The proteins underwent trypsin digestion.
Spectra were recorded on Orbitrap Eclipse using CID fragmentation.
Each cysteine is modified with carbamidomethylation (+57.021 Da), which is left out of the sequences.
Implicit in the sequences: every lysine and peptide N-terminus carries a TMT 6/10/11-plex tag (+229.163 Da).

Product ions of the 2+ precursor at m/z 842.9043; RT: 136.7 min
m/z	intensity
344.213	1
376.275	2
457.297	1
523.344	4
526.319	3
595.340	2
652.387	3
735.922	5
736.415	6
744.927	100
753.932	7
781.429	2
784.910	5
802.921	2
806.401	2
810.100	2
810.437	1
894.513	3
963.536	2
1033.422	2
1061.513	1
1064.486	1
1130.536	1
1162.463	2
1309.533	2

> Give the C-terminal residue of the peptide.
The residue is lysine (K).

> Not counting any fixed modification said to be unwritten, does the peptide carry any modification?
Yes. To be listed: phosphorylation on S3 and phosphorylation on S4.

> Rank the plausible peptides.
  NLS[Phospho]S[Phospho]LEEFK (very strong, 99%)

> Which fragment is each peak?
y2 (523.344), y3 (652.387), b3-98 (526.319), y5 (894.513), y1 (376.275), y4 (781.429), b5-98 (806.401), b8 (1309.533), y6-98 (963.536), b6 (1033.422), b7 (1162.463), y6 (1061.513), b2 (457.297), b7-98 (1064.486), y7-98 (1130.536), b1 (344.213)

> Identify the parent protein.
ADP-ribosylation factor GTPase-activating protein, putative (PF3D7_0526200.1, C0H4G3), residues 351 to 359 (shared; other genes: 1).

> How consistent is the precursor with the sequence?
Taking 842.9037 as the calculated m/z, the error equals +0.8 ppm.

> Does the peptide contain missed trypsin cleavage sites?
Zero missed sites.